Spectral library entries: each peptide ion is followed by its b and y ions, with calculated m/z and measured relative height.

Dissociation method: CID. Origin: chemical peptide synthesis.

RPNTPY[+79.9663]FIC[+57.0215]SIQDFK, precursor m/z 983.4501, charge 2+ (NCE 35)
294.181	19	y2
368.204	2	b3
409.208	8	y3
449.210	2	y7^2+
469.252	9	b4
478.705	8	b7^2+
535.247	3	b8^2+
537.267	13	y4
566.305	1	b5
579.287	2	y9^2+
615.262	5	b9^2+
650.351	6	y5
658.778	1	b10^2+
700.801	4	y10^2+
715.320	4	b11^2+
737.383	13	y6
779.350	7	b12^2+
809.334	3	b6
836.863	18	b13^2+
856.873	3	y13^2+
897.413	24	y7
905.400	10	y14^2+
910.397	15	b14^2+
956.403	37	b7
1010.498	7	y8
1069.487	12	b8
1157.566	8	y9
1229.517	11	b9
1316.549	3	b10
1429.633	5	b11
1497.648	34	y11
1557.692	10	b12
1598.696	48	y12
1672.719	22	b13
1712.739	100	y13
1819.787	4	b14

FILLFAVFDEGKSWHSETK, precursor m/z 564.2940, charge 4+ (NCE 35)
248.160	1	y2
261.160	7	b2
374.244	2	b3
484.225	2	y12^3+
517.248	1	y13^3+
540.927	3	y14^3+
589.949	12	y15^3+
627.644	14	y16^3+
652.299	2	y11^2+
665.339	100	y17^3+
669.672	1	b17^3+
703.033	2	y18^3+
725.833	6	y12^2+
775.368	3	y13^2+
810.886	4	y14^2+
874.405	3	y7
884.420	12	y15^2+

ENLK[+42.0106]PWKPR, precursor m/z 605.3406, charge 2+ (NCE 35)
244.093	3	b2
272.172	12	y2
293.677	1	y4^2+
342.203	1	y5^2+
357.177	4	b3
400.267	5	y3
427.256	5	y6^2+
483.798	8	y7^2+
527.282	9	b4
540.819	12	y8^2+
586.346	3	y4
683.399	100	y5
810.414	1	b6
853.504	11	y6
938.509	2	b7
966.588	3	y7

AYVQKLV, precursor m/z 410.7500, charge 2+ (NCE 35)
118.086	2	y1
231.170	4	y2
235.108	48	b2
293.700	15	y5^2+
334.176	18	b3
352.211	18	b6^2+
359.265	8	y3
375.231	6	y6^2+
462.235	4	b4
487.324	35	y4
586.392	100	y5
590.330	10	b5
703.414	40	b6
749.456	2	y6

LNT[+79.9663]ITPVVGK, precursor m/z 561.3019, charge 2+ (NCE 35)
204.134	12	y2
228.134	14	b2
250.166	1	y5^2+
300.689	3	y6^2+
303.203	12	y3
402.271	2	y4
409.148	15	b3
447.738	13	y8^2+
499.324	45	y5
504.760	9	y9^2+
522.232	10	b4
600.372	100	y6
623.280	8	b5
713.456	29	y7
819.401	5	b7
894.470	16	y8
918.470	5	b8
975.491	2	b9
1008.513	1	y9